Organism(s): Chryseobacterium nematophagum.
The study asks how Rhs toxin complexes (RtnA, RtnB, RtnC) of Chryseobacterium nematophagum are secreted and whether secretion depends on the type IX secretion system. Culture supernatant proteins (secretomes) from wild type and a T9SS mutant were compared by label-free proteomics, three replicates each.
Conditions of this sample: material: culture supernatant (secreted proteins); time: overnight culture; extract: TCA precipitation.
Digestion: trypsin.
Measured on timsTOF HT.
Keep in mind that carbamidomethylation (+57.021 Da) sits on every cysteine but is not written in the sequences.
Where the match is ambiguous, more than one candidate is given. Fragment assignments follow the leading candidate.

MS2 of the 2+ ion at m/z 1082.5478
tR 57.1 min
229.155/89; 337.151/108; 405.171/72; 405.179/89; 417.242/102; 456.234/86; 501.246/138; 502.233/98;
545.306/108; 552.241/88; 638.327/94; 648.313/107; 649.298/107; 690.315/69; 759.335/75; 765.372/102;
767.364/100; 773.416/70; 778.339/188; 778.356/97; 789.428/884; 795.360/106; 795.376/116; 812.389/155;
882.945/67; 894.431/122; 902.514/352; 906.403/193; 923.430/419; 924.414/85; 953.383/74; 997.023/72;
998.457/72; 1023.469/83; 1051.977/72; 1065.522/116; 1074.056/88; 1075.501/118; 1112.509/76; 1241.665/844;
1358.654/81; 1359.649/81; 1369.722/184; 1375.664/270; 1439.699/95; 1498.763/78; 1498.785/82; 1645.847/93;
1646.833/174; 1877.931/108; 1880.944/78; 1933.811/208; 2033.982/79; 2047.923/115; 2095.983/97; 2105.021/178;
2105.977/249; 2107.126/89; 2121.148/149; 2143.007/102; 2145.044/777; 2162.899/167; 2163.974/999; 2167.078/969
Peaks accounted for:
405.18  FEQ internal
417.24  y3
501.25  b5-H2O
502.23  b5-NH3
545.31  y4
648.31  b6-H2O
649.30  b6-NH3
778.34  b7-NH3
789.43  y6
795.36  b7
902.51  y7
906.40  b8-NH3
923.43  b8
997.02  y16++
1241.67  y10
1358.65  b12-NH3
1359.65  b12-NH3 isotope
1369.72  y11
1375.66  b12
1498.76  y12
1645.85  y13
Shortlist: {"GNLSFFEQPNQLPFQIER": "99%"}
Theoretical neutral mass: 2163.0749 Da
Cleavages seen: 9 of 17
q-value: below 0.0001
Measured neutral mass: 2163.081 Da
Order taken from the database: G1-N2, L3-F5, P9-Q11, P13-F14, I16-R18